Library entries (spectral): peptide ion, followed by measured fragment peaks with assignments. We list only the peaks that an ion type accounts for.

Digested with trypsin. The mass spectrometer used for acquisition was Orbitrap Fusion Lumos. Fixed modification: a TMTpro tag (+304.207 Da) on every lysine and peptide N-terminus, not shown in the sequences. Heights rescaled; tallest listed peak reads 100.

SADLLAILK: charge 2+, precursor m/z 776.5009
mz 875.511 intens 100 b6
mz 578.308 intens 91 b3
mz 804.474 intens 84 b5
mz 451.318 intens 79 y1
mz 691.392 intens 65 b4
mz 564.403 intens 57 y2
mz 988.604 intens 45 b7
mz 748.525 intens 44 y4
mz 974.690 intens 35 y6
mz 1101.671 intens 31 b8
mz 677.485 intens 21 y3
mz 392.245 intens 17 b1
P(correct): 99%

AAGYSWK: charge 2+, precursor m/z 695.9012
mz 376.251 intens 100 b1
mz 451.320 intens 99 y1
mz 724.431 intens 78 y3
mz 754.405 intens 70 b5
mz 667.373 intens 70 b4
mz 447.288 intens 66 b2
mz 637.399 intens 62 y2
mz 1015.552 intens 59 y6
mz 944.515 intens 49 y5
mz 504.311 intens 45 b3
mz 639.378 intens 41 a4
mz 305.214 intens 32 intact tag
mz 348.256 intens 32 a1
mz 940.484 intens 30 b6
mz 912.488 intens 27 a6
mz 887.493 intens 26 y4
mz 736.391 intens 15 b5-H2O
mz 922.471 intens 13 b6-H2O
mz 726.411 intens 11 a5
mz 419.294 intens 9 a2
P(correct): 99%

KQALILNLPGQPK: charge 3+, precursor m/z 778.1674
mz 695.457 intens 100 b7++
mz 548.372 intens 97 y2
mz 830.505 intens 73 y5
mz 525.352 intens 63 b4++
mz 581.894 intens 59 b5++
mz 638.436 intens 48 b6++
mz 751.999 intens 29 b8++
mz 468.810 intens 23 b3++
mz 283.139 intens 11 internal-PGQ
mz 733.453 intens 10 y4
mz 451.320 intens 10 y1
mz 1389.906 intens 9 b7
mz 415.756 intens 9 y5++
mz 1049.698 intens 8 b4
mz 1162.779 intens 7 b5
mz 1503.000 intens 5 b8
mz 1275.863 intens 5 b6
mz 659.405 intens 5 y3-NH3
mz 305.214 intens 5 intact tag
mz 936.612 intens 4 b3
mz 943.590 intens 4 y6
mz 737.515 intens 4 b1
mz 1057.630 intens 4 y7
mz 1170.712 intens 4 y8
P(correct): 99%